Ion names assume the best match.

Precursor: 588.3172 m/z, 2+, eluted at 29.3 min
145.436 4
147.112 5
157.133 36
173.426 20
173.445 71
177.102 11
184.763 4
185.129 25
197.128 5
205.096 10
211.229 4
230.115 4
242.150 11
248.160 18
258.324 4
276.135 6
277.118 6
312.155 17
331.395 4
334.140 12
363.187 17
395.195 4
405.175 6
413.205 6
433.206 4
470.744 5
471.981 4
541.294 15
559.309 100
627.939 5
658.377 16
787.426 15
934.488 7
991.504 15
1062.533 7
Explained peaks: 147.112: y1 | 248.160: y2 | 363.187: y3 | 559.309: y5 | 658.377: y6 | 787.426: y7 | 934.488: y8 | 991.504: y9 | 1062.533: y10 | 185.129: b2 | 242.150: b3 | 541.294: y5-H2O | 157.133: a2 | 177.102: internal GF-CO | 197.128: internal VP | 205.096: internal GF | 276.135: internal AGF | 277.118: internal FE | 312.155: internal PVD | 334.140: internal GFE | 405.175: internal AGFE | 413.205: internal PVDT | 433.206: internal GFEV
Top candidate: LAGFEVPVDTK
Confidence: 99%
Modified residues: none
Formula: C54H86N12O17
Calculated mass: 1174.6234 Da
Matched intensity: 74%
Backbone bonds with an ion: 9 of 10
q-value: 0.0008
Source protein: Aldehyde-alcohol dehydrogenase (adhE1, Q184F6)
Protein positions: 310-320
Measured neutral mass: 1174.620 Da
Stretches of unproven order: P7-V8

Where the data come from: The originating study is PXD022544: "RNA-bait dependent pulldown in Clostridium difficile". Sample: Clostridioides difficile 630. RNA-binding proteins of Clostridium difficile strain 630 were captured from cell lysate with biotinylated bait RNAs on streptavidin beads and identified by mass spectrometry. Experimental condition: strain: 630; material: cell lysate; extract: RNA-bait pull-down eluate (streptavidin beads). The sample was digested using trypsin. Acquired on Orbitrap Fusion with HCD.